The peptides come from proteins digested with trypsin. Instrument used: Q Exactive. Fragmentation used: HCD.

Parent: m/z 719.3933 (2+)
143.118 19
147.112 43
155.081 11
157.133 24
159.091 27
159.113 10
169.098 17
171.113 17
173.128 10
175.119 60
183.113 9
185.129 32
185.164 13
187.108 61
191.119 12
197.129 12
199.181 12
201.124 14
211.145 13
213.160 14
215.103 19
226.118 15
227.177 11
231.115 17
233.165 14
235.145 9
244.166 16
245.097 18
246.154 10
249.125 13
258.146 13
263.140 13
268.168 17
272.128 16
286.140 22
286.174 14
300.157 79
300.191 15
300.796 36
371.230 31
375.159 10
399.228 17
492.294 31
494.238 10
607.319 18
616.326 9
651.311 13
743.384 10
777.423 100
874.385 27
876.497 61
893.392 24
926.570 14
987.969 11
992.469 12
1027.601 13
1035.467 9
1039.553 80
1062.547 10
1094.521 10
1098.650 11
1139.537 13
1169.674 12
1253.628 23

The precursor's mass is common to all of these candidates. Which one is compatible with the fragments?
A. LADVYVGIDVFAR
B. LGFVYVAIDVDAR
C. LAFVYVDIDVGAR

The peptide is LADVYVGIDVFAR (A).

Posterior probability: 0.99
Marked peaks: 157.133: a2; 175.119: y1; 185.129: b2; 246.154: y2; 286.140: ADV internal; 300.157: b3; 371.230: a4; 399.228: b4; 492.294: y4; 607.319: y5; 777.423: y7; 876.497: y8; 1039.553: y9; 1253.628: y11